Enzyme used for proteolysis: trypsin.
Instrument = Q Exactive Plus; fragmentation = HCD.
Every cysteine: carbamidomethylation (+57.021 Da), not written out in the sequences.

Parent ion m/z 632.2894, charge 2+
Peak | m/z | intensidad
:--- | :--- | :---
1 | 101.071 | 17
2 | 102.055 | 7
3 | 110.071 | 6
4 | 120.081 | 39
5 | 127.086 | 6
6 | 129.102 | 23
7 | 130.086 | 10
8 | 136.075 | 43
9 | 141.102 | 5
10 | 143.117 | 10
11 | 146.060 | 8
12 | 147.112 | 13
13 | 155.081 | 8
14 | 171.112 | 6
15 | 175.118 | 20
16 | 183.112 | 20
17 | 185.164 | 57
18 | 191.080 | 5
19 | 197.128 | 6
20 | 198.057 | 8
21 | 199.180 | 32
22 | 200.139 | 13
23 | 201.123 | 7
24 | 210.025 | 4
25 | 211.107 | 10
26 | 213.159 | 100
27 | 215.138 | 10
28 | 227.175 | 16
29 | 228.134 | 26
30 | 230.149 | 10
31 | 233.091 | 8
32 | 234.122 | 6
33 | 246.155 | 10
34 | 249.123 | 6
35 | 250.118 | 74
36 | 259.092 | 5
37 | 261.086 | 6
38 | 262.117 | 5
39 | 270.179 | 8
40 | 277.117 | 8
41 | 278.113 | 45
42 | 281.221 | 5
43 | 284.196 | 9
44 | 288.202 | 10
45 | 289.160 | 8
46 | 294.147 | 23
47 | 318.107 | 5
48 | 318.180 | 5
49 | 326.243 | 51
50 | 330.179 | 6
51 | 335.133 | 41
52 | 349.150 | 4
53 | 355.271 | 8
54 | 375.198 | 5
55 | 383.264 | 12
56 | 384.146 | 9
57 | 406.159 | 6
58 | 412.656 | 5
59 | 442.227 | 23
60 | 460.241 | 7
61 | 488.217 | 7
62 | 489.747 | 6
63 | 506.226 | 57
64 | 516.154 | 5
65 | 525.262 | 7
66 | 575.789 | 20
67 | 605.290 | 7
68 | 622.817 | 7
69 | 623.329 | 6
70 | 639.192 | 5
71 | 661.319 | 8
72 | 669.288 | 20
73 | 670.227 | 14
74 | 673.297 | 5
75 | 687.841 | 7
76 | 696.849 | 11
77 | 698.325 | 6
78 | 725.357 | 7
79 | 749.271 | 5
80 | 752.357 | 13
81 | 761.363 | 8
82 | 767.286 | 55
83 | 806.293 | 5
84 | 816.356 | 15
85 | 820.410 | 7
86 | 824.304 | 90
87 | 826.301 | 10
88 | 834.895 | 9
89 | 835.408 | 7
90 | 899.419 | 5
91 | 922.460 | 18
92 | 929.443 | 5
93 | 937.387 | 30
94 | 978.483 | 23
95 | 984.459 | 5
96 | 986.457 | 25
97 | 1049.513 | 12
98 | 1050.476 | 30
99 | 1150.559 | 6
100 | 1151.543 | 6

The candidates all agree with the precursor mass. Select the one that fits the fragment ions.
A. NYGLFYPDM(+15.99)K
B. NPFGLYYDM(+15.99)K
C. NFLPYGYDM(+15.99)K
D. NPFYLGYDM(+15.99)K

Final answer: A, NYGLFYPDM(+15.99)K. b and y ion matches: 9 for A, 2 for B, 4 for C and 2 for D.

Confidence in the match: 0.99
Peak identities:
120.081,F immonium
129.102,y(1)-H2O
130.086,y(1)-NH3
136.075,Y immonium
147.112,y(1)
230.149,y(2)-CH4SO
250.118,a(2)
261.086,b(2)-NH3
278.113,b(2)
294.147,y(2)
318.107,b(3)-NH3
318.180,internal GLF
335.133,b(3)
442.227,y(4)-CH4SO
488.217,y(4)-H2O
506.226,y(4)
605.290,y(5)-CH4SO
669.288,y(5)
752.357,y(6)-CH4SO
816.356,y(6)
922.460,y(8)-CH4SO
929.443,y(7)
986.457,y(8)
Looks chimeric with: LNFEELTAGTTSKEEAR [z=3] - y(1) 175.118, b(2) 228.134, y(2) 246.155, b(3) 375.198, y(7) 820.410, y(9) 978.483, y(10) 1049.513, y(11) 1150.559